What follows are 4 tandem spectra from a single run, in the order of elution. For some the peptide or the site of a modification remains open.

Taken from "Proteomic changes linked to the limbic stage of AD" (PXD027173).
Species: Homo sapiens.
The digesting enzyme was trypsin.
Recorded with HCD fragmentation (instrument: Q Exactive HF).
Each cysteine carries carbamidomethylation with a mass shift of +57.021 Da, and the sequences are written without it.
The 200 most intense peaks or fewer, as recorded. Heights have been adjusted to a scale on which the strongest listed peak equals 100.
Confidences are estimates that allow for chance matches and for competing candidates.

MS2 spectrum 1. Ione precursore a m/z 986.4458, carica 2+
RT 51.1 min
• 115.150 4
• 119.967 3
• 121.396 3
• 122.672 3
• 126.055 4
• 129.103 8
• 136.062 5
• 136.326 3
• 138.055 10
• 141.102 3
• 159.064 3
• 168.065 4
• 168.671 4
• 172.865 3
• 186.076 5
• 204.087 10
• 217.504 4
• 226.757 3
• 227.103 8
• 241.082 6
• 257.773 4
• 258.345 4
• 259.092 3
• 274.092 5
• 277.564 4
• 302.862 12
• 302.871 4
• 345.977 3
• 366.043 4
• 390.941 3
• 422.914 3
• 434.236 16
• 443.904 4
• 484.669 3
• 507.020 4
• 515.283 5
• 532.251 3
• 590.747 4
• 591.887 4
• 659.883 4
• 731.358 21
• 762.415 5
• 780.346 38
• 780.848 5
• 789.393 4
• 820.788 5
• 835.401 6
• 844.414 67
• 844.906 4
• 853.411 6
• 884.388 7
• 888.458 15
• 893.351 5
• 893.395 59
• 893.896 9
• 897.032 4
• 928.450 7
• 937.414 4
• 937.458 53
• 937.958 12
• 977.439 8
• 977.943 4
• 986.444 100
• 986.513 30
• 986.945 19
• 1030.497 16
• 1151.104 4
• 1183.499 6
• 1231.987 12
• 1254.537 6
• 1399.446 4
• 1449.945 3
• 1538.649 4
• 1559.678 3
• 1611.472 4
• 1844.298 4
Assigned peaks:
| m/z | ion |
|---|---|
| 227.103 | internal PE |
| 434.236 | y4 |
| 532.251 | internal PEPHA |
| 731.358 | y15-H3PO4 2+ |
| 780.346 | y15 2+ |
| 780.848 | y15 2+ isotope |
| 789.393 | b8 |
| 844.414 | y8 |
| 884.388 | y17-H2O 2+ |
| 893.395 | y17 2+ |
| 893.896 | y17 2+ isotope |
| 937.458 | prec-H3PO4 2+ |
| 937.958 | prec-H3PO4 2+ isotope |
| 977.439 | prec-H2O 2+ |
| 977.943 | prec-H2O 2+ isotope |
| 986.444 | prec 2+ |
| 986.945 | prec 2+ isotope |
| 1030.497 | b11-H3PO4 |
| 1183.499 | y11 |
| 1254.537 | y12 |
| 1538.649 | b15 |
| 1559.678 | y15 |
Proposed peptide: SVPEPHAATAS[Phospho]PPTDGTTR, probability 0.75 or SVPEPHAAT[Phospho]ASPPTDGTTR, probability 0.10
Too few site-determining ions to place the modification firmly.

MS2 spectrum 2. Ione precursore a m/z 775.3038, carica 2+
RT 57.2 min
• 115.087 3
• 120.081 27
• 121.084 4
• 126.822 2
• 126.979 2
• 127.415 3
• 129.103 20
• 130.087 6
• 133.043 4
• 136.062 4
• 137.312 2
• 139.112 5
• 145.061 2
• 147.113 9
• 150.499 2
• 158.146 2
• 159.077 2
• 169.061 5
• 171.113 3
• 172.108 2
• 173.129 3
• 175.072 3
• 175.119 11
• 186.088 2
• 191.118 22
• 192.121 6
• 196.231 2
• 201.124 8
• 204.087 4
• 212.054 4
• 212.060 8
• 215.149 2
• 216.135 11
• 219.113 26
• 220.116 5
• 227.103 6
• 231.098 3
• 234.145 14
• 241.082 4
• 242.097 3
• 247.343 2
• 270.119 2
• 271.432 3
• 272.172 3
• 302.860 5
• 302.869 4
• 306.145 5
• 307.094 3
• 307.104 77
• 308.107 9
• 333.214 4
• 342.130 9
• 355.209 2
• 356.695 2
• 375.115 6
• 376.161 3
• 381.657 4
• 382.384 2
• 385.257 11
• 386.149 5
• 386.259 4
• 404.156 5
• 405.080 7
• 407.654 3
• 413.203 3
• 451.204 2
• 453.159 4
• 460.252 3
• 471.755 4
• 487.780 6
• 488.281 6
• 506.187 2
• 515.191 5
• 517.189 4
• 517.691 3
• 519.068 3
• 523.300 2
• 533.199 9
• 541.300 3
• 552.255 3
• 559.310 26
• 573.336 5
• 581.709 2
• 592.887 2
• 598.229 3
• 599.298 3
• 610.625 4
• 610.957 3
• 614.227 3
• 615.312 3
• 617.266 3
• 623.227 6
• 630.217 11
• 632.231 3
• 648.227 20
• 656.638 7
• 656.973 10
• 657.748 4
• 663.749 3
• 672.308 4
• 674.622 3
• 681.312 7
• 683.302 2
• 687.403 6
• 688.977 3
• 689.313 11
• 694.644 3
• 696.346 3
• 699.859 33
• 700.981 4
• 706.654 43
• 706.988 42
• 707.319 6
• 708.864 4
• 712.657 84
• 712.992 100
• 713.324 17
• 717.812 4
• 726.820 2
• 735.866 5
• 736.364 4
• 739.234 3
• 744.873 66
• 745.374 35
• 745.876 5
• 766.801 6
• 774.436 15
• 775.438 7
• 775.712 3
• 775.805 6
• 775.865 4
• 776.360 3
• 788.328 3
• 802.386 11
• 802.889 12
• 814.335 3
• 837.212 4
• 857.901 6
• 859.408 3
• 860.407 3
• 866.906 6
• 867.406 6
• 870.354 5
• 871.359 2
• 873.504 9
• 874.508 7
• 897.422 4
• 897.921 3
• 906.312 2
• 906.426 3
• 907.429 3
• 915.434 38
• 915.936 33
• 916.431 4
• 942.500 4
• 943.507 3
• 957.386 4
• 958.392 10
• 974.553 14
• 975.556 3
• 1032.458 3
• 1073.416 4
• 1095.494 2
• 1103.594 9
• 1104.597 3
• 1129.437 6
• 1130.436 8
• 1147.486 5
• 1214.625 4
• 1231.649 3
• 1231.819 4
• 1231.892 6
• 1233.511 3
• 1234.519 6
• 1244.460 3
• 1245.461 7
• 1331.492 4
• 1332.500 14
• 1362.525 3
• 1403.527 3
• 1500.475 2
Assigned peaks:
| m/z | ion |
|---|---|
| 120.081 | immonium F |
| 121.084 | immonium F isotope |
| 133.043 | immonium C(cam) |
| 175.119 | y1 |
| 191.118 | a2 |
| 192.121 | a2 isotope |
| 219.113 | b2 |
| 220.116 | b2 isotope |
| 306.145 | b3 |
| 385.257 | y3 |
| 386.259 | y3 isotope |
| 552.255 | y4 |
| 614.227 | y11-NH3 2+ |
| 617.266 | y12-H3PO4 2+ |
| 859.408 | y8-H3PO4 |
| 860.407 | y8-H3PO4 isotope |
| 870.354 | y7 |
| 871.359 | y7 isotope |
| 957.386 | y8 |
| 1129.437 | y10 |
| 1130.436 | y10 isotope |
| 1233.511 | y12-H3PO4 |
| 1244.460 | y11 |
| 1331.492 | y12 |
Proposed peptide: FASDGDSGTCS[Phospho]PLR, probability 0.65 or FASDGDSGT[Phospho]CSPLR, probability 0.05
Too few site-determining ions to place the modification firmly.

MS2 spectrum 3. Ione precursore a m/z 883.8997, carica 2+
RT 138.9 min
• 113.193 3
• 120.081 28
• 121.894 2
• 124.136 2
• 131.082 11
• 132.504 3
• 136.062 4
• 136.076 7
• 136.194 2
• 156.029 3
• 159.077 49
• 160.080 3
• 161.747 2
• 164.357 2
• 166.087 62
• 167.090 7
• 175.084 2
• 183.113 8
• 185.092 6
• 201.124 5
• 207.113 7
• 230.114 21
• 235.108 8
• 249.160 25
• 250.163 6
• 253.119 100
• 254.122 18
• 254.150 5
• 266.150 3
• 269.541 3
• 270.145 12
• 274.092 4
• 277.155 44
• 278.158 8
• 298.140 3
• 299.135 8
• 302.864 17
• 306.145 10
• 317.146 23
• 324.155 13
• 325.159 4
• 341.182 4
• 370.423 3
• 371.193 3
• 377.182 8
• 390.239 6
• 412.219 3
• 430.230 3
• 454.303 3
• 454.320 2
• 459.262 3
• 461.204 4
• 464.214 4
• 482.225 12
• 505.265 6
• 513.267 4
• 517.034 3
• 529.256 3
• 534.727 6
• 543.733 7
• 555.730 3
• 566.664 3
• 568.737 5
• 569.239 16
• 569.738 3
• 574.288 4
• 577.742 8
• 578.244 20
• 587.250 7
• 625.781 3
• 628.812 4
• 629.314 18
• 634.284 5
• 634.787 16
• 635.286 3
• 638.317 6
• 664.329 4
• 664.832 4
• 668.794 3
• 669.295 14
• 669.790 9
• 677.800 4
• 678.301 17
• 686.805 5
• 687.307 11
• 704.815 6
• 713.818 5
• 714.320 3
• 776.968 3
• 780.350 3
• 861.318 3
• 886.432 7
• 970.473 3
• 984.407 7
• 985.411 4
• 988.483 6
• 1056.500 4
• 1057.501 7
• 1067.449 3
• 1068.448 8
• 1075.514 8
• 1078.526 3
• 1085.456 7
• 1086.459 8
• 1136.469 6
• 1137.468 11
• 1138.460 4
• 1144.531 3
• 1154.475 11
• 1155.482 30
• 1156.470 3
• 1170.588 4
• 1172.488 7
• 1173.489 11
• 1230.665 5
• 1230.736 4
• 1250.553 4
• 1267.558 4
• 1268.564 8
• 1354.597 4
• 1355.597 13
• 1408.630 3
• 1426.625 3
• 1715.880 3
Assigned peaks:
| m/z | ion |
|---|---|
| 120.081 | immonium F |
| 131.082 | internal SA-CO |
| 136.076 | immonium Y |
| 159.077 | internal SA |
| 160.080 | internal SA isotope |
| 166.087 | y1 |
| 167.090 | y1 isotope |
| 183.113 | internal SI-H2O |
| 201.124 | internal SI |
| 230.114 | internal SAA |
| 235.108 | y2-H2O |
| 249.160 | a2 |
| 250.163 | a2 isotope |
| 253.119 | y2 |
| 254.122 | y2 isotope |
| 277.155 | b2 |
| 278.158 | b2 isotope |
| 299.135 | internal TNT-H2O |
| 306.145 | y3-H2O |
| 317.146 | internal TNT |
| 324.155 | y3 |
| 325.159 | y3 isotope |
| 377.182 | y4-H2O |
| 390.239 | b3 |
| 464.214 | y5-H2O |
| 482.225 | y5 |
| 505.265 | b4 |
| 574.288 | b5-H3PO4 |
| 664.329 | y7-H2O |
| 886.432 | b8-H3PO4 |
| 984.407 | b8 |
| 985.411 | b8 isotope |
| 1067.449 | b9-H2O |
| 1085.456 | b9 |
| 1086.459 | b9 isotope |
| 1154.475 | b10-H2O |
| 1172.488 | b10 |
| 1267.558 | b11-H2O |
| 1354.597 | b12-H2O |
| 1426.625 | b13-NH3 |
Proposed peptide: IYIDS[Phospho]PTNTSISAASF, probability 0.80 or IYIDSPT[Phospho]NTSISAASF, probability 0.20
Too few site-determining ions to place the modification firmly.

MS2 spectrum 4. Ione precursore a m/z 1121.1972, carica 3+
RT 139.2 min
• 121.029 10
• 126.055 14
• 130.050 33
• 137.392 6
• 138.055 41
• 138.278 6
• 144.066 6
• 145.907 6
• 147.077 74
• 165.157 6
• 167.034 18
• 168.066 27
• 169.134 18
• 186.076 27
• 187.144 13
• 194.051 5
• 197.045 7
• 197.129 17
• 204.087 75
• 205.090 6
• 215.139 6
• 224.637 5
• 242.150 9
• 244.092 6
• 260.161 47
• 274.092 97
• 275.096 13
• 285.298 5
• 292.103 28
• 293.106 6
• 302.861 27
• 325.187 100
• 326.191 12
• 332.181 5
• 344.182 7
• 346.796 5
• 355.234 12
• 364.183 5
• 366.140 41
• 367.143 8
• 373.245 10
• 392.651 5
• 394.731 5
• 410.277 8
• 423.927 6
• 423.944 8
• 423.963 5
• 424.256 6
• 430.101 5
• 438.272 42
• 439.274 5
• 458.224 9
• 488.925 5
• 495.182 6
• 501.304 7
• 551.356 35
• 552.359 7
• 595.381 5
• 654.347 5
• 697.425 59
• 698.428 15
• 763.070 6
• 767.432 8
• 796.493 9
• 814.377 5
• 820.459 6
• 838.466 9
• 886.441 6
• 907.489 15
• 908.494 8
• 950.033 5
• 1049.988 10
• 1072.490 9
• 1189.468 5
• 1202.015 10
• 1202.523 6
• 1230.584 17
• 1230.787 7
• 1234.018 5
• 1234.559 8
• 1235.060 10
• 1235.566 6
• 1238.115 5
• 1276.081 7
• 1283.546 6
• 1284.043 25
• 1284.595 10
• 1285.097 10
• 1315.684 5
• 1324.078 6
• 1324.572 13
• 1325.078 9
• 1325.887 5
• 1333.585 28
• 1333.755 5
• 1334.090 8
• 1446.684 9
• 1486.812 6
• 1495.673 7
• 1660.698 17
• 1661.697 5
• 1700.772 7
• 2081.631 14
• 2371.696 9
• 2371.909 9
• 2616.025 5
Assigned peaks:
| m/z | ion |
|---|---|
| 130.050 | y1-NH3 |
| 147.077 | y1 |
| 187.144 | a2 |
| 197.129 | b2-H2O |
| 215.139 | b2 |
| 242.150 | y2-H2O |
| 244.092 | internal DGA |
| 260.161 | y2 |
| 325.187 | internal PVQ |
| 326.191 | internal PVQ isotope |
| 344.182 | b3 |
| 355.234 | y3-H2O |
| 373.245 | y3 |
| 424.256 | internal NPVL |
| 438.272 | internal PVQL |
| 439.274 | internal PVQL isotope |
| 458.224 | b4 |
| 501.304 | y4 |
| 551.356 | internal PVQLL |
| 552.359 | internal PVQLL isotope |
| 654.347 | b6 |
| 697.425 | y6 |
| 698.428 | y6 isotope |
| 767.432 | b7 |
| 796.493 | y7 |
| 820.459 | b8-H2O |
| 838.466 | b8 |
| 907.489 | b9-H3PO4 |
| 908.494 | b9-H3PO4 isotope |
| 1202.015 | b22 2+ |
| 1202.523 | b22 2+ isotope |
| 1234.559 | b23-H3PO4 2+ |
| 1235.060 | b23-H3PO4 2+ isotope |
| 1235.566 | b23-H3PO4 2+ 2nd isotope |
| 1283.546 | b23 2+ |
| 1324.078 | b24-H2O 2+ |
| 1324.572 | b24-NH3 2+ |
| 1325.078 | b24-NH3 2+ isotope |
| 1700.772 | b15 |
Proposed peptide: TLENPVLAS[Phospho]PPKEDEDGASEENYVPVQLLQ, probability 0.95 or TLENPVLASPPKEDEDGAS[Phospho]EENYVPVQLLQ, probability 0.05
Too few site-determining ions to place the modification firmly.